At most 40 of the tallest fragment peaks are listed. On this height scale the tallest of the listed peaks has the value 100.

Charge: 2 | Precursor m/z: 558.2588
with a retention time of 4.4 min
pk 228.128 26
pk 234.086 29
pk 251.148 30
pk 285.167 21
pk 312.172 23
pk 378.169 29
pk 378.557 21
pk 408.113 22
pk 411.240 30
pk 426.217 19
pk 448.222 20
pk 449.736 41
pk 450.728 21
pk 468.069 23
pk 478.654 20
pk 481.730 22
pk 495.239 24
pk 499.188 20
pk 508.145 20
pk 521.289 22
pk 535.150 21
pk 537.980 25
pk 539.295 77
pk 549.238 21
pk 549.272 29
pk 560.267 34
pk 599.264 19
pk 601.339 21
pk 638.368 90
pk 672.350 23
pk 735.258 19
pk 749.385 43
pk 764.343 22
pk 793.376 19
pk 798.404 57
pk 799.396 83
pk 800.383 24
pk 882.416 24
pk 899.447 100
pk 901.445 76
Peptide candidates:
#1 SETC[Carbamidomethyl]VQVHR, 99%
PTMs: carbamidomethylation on C4 | Formula: C44H74N16O16S | Calculated monoisotopic mass: 1114.5189 Da | Precursor mass error: -14.2 ppm | Matched intensity: 34% | Cleavages seen: 6 of 8 | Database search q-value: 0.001 | Specificity: one end was not made by the enzyme
Fragment annotation: [(312.172, "y2+"), (411.240, "y3+"), (521.289, "y4-H2O+"), (539.295, "y4+"), (549.272, "precursor-H2O++"), (638.368, "y5+"), (798.404, "y6+"), (882.416, "y7-NH3+"), (899.447, "y7+")]

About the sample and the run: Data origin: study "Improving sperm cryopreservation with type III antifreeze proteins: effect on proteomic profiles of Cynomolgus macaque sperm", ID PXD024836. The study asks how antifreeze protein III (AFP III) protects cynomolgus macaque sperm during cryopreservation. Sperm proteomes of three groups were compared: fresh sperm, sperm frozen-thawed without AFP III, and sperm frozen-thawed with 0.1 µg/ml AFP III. Experimental condition: organism: Macaca fascicularis; material: sperm. Proteins were proteolysed with trypsin. Source instrument: timsTOF Pro.